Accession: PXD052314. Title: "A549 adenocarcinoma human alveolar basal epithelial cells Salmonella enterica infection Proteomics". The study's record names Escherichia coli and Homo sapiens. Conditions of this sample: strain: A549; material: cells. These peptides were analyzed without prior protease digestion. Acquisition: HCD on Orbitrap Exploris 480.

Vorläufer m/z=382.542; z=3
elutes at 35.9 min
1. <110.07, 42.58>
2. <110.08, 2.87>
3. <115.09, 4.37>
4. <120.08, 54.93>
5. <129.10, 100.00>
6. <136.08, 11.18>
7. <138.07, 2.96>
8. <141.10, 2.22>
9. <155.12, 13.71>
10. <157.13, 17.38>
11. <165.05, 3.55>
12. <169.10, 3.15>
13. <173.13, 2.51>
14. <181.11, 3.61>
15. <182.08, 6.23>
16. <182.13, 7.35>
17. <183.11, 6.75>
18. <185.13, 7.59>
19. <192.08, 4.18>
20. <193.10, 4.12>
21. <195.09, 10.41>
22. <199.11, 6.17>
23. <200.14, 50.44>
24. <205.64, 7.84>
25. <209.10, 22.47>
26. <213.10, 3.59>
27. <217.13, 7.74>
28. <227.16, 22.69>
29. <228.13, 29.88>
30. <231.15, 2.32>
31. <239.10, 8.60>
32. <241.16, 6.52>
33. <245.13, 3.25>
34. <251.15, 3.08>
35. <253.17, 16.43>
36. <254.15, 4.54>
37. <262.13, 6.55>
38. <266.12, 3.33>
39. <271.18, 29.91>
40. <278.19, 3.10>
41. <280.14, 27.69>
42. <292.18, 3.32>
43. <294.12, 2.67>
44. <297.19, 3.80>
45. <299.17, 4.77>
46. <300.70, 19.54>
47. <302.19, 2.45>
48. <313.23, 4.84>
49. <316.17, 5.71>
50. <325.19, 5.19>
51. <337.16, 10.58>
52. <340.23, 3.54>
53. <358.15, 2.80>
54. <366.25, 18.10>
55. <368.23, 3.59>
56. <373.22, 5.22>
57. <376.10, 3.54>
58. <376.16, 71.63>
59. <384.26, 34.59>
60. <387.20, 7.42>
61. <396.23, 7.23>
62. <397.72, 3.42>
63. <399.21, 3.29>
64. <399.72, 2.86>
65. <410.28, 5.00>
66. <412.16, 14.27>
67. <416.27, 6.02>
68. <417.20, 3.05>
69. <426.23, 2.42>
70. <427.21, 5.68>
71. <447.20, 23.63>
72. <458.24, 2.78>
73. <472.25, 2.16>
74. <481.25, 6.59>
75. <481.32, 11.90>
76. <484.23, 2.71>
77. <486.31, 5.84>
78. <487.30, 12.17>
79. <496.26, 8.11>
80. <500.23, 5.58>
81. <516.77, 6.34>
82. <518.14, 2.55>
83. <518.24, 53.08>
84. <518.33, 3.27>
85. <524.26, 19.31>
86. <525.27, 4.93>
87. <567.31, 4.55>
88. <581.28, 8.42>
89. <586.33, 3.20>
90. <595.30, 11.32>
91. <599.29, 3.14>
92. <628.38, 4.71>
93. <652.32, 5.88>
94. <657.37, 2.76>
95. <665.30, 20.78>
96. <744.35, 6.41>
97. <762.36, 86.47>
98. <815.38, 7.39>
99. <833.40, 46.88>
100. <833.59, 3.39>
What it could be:
  LAKAPFAAHGY (near certain)
Mods: none | Theoretical neutral mass: 1144.6029 Da | Matched intensity: 62% | Bonds covered: 10 of 10 | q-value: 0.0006 | Source protein: Proteasome subunit beta type-2 (PSMB2, P49721) | Residues: 124-134 | Measured neutral mass: 1144.604 Da | Residues the ladder does not order: none
Peak annotations:
y1: 182.08
y2: 239.10
y3: 376.16
y4: 447.20
y5: 518.24
y6: 665.30
y7: 762.36
y8: 833.40
y8++: 417.20
y9++: 481.25
y10++: 516.77
b2: 185.13
b3: 313.23
b4: 384.26
b5++: 241.16
b6: 628.38
y3-H2O: 358.15
b4-H2O: 366.25
a2: 157.13
internal AP-CO: 141.10
internal AP: 169.10
internal AH-CO: 181.11
internal HG: 195.09
internal AK: 200.14
internal AH: 209.10
internal PF-CO: 217.13
internal PF: 245.13
internal AHG: 266.12
internal AKA: 271.18
internal AAH: 280.14
internal KAP: 297.19
internal APF: 316.17
internal AAHG: 337.16
internal AKAP: 368.23
internal APFA: 387.20
internal FAAH: 427.21
internal PFAAH: 524.26
internal PFAAHG: 581.28
imm H: 110.07
imm F: 120.08
imm Y: 136.08